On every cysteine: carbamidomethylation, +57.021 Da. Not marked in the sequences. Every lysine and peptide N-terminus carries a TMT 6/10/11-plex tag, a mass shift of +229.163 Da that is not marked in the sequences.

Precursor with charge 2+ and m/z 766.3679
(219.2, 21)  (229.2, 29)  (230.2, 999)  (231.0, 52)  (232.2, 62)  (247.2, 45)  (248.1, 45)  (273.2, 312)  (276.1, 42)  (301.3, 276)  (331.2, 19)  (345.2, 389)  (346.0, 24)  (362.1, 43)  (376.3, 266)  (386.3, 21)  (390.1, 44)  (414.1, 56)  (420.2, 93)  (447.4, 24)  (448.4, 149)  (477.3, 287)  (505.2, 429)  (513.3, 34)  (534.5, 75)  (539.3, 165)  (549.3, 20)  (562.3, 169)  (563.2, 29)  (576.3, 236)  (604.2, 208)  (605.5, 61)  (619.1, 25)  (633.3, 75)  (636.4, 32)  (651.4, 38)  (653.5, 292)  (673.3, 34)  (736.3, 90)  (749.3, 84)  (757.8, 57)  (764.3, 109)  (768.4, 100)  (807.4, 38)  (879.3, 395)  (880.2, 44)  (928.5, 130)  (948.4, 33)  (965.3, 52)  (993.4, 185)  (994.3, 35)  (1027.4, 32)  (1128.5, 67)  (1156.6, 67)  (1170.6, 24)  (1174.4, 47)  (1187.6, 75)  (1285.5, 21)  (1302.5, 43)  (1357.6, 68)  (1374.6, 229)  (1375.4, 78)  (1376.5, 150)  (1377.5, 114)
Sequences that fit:
  DCVCDNYK - 99%
Elemental formula: C58[13C]8H104N14[15N]2O21S2
Calculated mass: 1530.7212 Da
Matched intensity: 47%
Bonds covered: 7 of 7
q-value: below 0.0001
Source protein: Epithelial cell adhesion molecule (Epcam, Q99JW5)
Protein positions: 26-33
Protein's organism: Mus musculus
Observed mass: 1530.721 Da
Stretches of unproven order: none
Explained peaks: y1 (376.3), y2 (539.3), y3 (653.5), y4 (768.4), y5 (928.5), y6 (1027.4), y7 (1187.6), b1 (345.2), b2 (505.2), b3 (604.2), b4 (764.3), b5 (879.3), b6 (993.4), y3-NH3 (636.4), y7-NH3 (1170.6), a2 (477.3), a3 (576.3), a4 (736.3), a7 (1128.5), b5 M+1 (880.2), b6 M+1 (994.3)

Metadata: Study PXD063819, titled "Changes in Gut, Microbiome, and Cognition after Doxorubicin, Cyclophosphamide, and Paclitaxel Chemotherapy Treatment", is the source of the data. Taxon: Mus musculus. Protease: trypsin. Instrument of acquisition: Orbitrap Eclipse. Expect fragment mass errors of up to 0.5 m/z.